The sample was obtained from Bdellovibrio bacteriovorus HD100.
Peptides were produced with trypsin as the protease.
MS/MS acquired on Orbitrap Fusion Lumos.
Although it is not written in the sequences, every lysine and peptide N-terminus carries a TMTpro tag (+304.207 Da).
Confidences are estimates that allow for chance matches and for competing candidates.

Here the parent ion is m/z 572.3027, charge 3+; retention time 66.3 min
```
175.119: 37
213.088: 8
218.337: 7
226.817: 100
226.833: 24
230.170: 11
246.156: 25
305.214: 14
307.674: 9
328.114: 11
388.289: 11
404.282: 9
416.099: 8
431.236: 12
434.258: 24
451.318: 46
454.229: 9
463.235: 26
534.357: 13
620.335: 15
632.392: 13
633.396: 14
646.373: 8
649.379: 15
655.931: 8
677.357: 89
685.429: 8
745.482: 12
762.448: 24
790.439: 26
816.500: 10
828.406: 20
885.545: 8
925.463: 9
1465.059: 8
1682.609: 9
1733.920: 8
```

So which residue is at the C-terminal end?
Lysine, K.

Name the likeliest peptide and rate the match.
1. EWGLPDDM(+15.99)K | confident

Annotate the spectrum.
305.214	cleaved tag
328.114	internal PDD
431.236	y5-CH4SO^2+
434.258	b1
451.318	y1
454.229	y5-H2O^2+
463.235	y5^2+
534.357	y2-CH4SO
620.335	b2
649.379	y3-CH4SO
677.357	b3
762.448	a4
790.439	b4
828.406	y4
925.463	y5

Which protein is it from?
Probable periplasmic serine endoprotease DegP-like (algY, Q6MJH7), residues 403 to 411.